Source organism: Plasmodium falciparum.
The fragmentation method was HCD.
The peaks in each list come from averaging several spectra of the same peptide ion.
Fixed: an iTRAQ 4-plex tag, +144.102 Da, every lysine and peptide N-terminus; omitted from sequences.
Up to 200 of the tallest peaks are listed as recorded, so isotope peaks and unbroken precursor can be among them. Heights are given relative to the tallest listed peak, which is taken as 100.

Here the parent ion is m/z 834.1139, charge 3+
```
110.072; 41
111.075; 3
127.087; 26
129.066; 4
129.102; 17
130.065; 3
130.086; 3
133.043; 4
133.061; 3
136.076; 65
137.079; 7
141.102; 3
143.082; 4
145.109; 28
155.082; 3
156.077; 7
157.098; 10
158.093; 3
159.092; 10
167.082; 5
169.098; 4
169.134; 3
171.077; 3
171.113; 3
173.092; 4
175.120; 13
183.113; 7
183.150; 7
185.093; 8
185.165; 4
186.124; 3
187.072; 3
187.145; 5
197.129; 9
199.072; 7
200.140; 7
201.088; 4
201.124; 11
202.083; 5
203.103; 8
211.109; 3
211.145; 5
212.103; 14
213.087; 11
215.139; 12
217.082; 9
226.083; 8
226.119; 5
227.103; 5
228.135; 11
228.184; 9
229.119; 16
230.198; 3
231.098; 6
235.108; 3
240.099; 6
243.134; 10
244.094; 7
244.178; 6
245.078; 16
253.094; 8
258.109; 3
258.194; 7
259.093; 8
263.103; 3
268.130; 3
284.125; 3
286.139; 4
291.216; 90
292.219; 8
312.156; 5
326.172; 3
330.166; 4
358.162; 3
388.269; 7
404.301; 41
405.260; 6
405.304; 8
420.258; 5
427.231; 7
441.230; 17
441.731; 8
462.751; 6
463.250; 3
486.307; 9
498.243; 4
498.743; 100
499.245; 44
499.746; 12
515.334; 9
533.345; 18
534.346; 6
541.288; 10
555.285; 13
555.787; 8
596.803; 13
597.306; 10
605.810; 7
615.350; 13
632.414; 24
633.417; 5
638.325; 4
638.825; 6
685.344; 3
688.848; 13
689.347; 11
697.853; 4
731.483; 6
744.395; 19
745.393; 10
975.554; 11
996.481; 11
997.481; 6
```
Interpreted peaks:
291.216 → y1 +K
404.301 → y2 +L
533.345 → y3 +E
632.414 → y4 +V
731.483 → y5 +V
975.554 → y7 +DE
244.178 → b1 +V
486.307 → b3 +IE
615.350 → b4 +E
744.395 → b5 +E
441.230 → b6^2+ +H
996.481 → b7 +D
498.743 → b7^2+
555.285 → b8^2+ +I
605.810 → b9^2+ +T
515.334 → y3-H2O
596.803 → b9-H2O^2+
697.853 → b11-H2O^2+
185.093 → internal TT-H2O
187.145 → internal IT-CO
197.129 → internal IT-H2O
201.124 → internal DI-CO
203.103 → internal TT
215.139 → internal IT
217.082 → internal DE-CO
229.119 → internal DI
231.098 → internal EE-CO
243.134 → internal IE
245.078 → internal DE
253.094 → internal HD
259.093 → internal EE
312.156 → internal DIT-H2O
330.166 → internal DIT
358.162 → internal LDE
110.072 → immonium H
145.109 → tag ion
111.075 → immonium H 13C
292.219 → y1 13C
405.304 → y2 13C
441.731 → b6^2+ 13C
499.245 → b7^2+ 13C
499.746 → b7^2+ 13C2
534.346 → y3 13C
555.787 → b8^2+ 13C
597.306 → b9-H2O^2+ 13C
633.417 → y4 13C
745.393 → b5 13C
997.481 → b7 13C
Peptide matches: {"VIEEEHDITTTLDEVVELK": "99%"}
Modified residues: only the fixed ones
Calculated mass: 2499.3200 Da
Bond coverage: 14 of 18
Residues the ladder does not order: I2-E3, T10-L12, D13-E14